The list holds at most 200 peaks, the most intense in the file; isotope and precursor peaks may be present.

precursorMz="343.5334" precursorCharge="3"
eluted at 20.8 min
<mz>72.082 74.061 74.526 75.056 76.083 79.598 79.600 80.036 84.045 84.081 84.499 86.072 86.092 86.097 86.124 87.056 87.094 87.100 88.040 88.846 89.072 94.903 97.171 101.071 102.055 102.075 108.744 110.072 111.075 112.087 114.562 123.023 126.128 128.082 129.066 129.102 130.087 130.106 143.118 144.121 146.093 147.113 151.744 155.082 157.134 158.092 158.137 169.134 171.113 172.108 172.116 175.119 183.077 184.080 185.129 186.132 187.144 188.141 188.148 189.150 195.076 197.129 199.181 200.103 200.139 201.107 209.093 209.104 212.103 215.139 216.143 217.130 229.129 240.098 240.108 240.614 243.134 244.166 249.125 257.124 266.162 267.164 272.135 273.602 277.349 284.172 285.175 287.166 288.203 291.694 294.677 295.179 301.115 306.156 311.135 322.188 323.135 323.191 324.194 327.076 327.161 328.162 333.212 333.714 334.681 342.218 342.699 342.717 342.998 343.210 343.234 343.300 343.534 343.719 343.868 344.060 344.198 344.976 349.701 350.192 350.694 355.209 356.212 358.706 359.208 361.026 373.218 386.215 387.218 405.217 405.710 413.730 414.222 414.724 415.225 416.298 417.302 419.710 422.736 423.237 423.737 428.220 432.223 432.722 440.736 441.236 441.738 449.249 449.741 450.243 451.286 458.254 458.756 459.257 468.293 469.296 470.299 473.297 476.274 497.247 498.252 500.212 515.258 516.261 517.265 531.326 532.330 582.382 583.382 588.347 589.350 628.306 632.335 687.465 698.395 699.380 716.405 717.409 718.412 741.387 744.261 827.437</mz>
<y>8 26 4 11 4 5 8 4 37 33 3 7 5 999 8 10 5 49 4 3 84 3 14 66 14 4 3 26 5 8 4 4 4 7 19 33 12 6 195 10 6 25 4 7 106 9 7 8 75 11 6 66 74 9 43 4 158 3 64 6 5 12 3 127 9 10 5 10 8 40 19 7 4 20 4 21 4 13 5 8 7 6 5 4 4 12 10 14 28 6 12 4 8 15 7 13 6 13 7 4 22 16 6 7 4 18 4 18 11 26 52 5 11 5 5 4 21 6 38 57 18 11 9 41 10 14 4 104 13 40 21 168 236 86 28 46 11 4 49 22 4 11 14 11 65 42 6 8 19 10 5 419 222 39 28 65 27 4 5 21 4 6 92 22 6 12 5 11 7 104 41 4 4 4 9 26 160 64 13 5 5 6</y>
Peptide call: IAQQGDKIR (confident)
Formula: C43H77N15O14 | Monoisotopic mass: 1027.5774 Da | Precursor error: +0.9 ppm | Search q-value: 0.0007 | Observed mass: 1027.578 Da | Order not fixed by the main ion series: none
Identified fragments: 175.12 = y1 +R; 288.20 = y2 +I; 416.30 = y3 +K; 531.33 = y4 +D; 588.35 = y5 +G; 294.68 = y5^2; 716.41 = y6 +Q; 358.71 = y6^2; 422.74 = y7^2 +Q; 458.25 = y8^2 +A; 185.13 = b2 +IA; 741.39 = b7; 158.09 = y1-NH3; 200.14 = y3-NH3^2; 698.40 = y6-H2O; 699.38 = y6-NH3; 349.70 = y6-H2O^2; 350.19 = y6-NH3^2; 827.44 = y7-NH3; 413.73 = y7-H2O^2; 414.22 = y7-NH3^2; 449.25 = y8-H2O^2; 449.74 = y8-NH3^2; 157.13 = a2; 343.53 = precursor^3; 172.11 = internal AQ-CO; 200.10 = internal AQ; 229.13 = internal QQ-CO; 257.12 = internal QQ; 301.12 = internal QGD; 328.16 = internal AQQ; 84.05 = imm Q-NH3; 84.08 = imm K-NH3; 86.10 = imm L/I; 88.04 = imm D; 101.07 = imm Q; 112.09 = imm R-NH3; 102.08 = imm Q+i; 158.14 = a2+i; 186.13 = b2+i; 201.11 = internal AQ+i; 295.18 = y5^2+i; 343.87 = precursor^3+i; 350.69 = y6-NH3^2+i; 359.21 = y6^2+i; 414.72 = y7-NH3^2+i; 415.23 = y7-NH3^2+2i; 417.30 = y3+i; 423.24 = y7^2+i; 423.74 = y7^2+2i; 450.24 = y8-NH3^2+i; 458.76 = y8^2+i; 459.26 = y8^2+2i; 532.33 = y4+i; 589.35 = y5+i; 717.41 = y6+i; 718.41 = y6+2i

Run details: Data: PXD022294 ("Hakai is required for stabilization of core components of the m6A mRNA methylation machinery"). The sample under study is from Drosophila melanogaster. Sample conditions: strain: S2R+; material: cells; genotype: control knockdown (lacZ dsRNA). The digesting enzyme was trypsin. The measurements used Q Exactive Plus as the mass spectrometer and HCD for fragmentation.